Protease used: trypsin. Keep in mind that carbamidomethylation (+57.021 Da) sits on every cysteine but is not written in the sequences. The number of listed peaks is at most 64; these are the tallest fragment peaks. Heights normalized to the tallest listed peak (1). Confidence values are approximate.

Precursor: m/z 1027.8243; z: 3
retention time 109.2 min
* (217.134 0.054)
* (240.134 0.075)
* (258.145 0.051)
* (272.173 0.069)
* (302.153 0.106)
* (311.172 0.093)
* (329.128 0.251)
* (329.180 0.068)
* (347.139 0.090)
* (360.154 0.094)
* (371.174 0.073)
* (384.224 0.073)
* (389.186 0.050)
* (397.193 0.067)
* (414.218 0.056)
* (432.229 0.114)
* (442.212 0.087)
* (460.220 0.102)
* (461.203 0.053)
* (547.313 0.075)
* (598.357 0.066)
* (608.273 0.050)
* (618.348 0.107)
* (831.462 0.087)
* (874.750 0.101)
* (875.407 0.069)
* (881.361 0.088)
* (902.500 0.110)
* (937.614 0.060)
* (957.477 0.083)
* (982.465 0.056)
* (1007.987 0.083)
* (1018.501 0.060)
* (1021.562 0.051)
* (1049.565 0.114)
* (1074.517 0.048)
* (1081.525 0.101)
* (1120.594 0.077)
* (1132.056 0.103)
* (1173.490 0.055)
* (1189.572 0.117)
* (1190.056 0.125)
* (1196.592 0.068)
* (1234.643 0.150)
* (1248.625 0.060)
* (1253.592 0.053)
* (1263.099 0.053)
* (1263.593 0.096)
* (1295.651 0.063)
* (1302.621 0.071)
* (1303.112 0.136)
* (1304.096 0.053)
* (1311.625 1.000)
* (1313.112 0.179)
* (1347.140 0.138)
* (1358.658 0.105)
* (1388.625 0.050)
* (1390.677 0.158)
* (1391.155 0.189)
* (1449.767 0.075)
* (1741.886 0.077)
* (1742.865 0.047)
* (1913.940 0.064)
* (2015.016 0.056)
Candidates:
1. MGLSAPFDTFTGDYESKNAFANVASELAK, 0.99
PTMs: none; Elemental formula: C137H205N33O46S; Precursor mass error: +2.4 ppm; Explained intensity: 62%; Cleavages seen: 18 of 28; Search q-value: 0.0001; Neutral mass: 3080.451 Da; Order not fixed by the main ion series: M1-L3, G12-D13, Y14-E15, S16-K17, N22-V23, S25-K29
Peak assignments: 240.134 [internal GLS-H2O], 258.145 [internal GLS], 302.153 [b(3)], 329.180 [internal GLSA], 360.154 [internal PFD], 371.174 [b(4)-H2O], 389.186 [b(4)], 432.229 [a(5)], 442.212 [b(5)-H2O], 460.220 [b(5)], 461.203 [internal PFDT], 547.313 [y(5)], 608.273 [internal PFDTF], 618.348 [y(6)], 831.462 [y(8)], 902.500 [y(9)], 957.477 [y(18)²⁺], 1007.987 [y(19)²⁺], 1049.565 [y(10)], 1081.525 [y(20)²⁺], 1120.594 [y(11)], 1132.056 [y(21)²⁺], 1189.572 [y(22)²⁺], 1234.643 [y(12)], 1263.099 [y(23)²⁺], 1263.593 [y(23)²⁺+i], 1302.621 [y(24)-H2O²⁺], 1303.112 [y(24)-NH3²⁺], 1311.625 [y(24)²⁺], 1347.140 [y(25)²⁺], 1390.677 [y(26)²⁺], 1449.767 [y(14)], 1741.886 [y(16)], 1913.940 [y(18)]